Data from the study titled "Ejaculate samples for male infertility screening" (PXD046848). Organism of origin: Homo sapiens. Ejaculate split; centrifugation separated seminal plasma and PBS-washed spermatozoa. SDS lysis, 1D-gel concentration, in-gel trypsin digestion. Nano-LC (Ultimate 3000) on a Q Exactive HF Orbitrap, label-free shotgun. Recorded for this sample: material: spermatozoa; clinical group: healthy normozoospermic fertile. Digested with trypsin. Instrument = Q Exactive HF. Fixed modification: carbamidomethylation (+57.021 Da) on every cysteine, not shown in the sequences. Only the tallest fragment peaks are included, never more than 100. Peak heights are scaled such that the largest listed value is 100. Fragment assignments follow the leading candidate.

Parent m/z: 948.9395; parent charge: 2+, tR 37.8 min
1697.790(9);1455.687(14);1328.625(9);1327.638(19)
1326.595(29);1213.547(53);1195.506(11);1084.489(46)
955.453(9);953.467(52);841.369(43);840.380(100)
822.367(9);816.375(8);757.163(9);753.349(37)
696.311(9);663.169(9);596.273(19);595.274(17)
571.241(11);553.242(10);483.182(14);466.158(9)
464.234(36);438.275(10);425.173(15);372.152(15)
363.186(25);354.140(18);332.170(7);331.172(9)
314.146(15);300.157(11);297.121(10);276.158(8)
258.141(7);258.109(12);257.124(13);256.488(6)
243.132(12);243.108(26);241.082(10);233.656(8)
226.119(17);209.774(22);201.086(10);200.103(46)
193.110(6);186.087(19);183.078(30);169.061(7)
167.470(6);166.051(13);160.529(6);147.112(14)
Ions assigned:
y(1) 147.112
y(2) 276.158
y(3) 363.186
y(4) 464.234
y(5) 595.274
y(6) 696.311
y(7) 753.349
y(8) 840.380
y(9) 953.467
y(10) 1084.489
y(11) 1213.547
y(13) 1455.687
y(16) 1697.790
b(2) 200.103
b(3) 257.124
b(4) 314.146
b(6) 571.241
y(2)-H2O 258.141
y(8)-H2O 822.367
b(2)-NH3 183.078
b(4)-NH3 297.121
b(5)-NH3 425.173
b(6)-H2O 553.242
int. QG 186.087
int. QGG 243.108
int. EL 243.132
int. QE 258.109
int. GGQE 372.152
Best candidate: AQGGQELEMISGTMTSEK (near certain)
Modifications: none; Theoretical neutral mass: 1895.8605 Da; Precursor mass error: +2.1 ppm; Explained intensity: 65%; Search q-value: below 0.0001; Source protein: Golgi-associated RAB2 interactor protein 3 (GARIN3, Q8TC56); Neutral mass: 1895.864 Da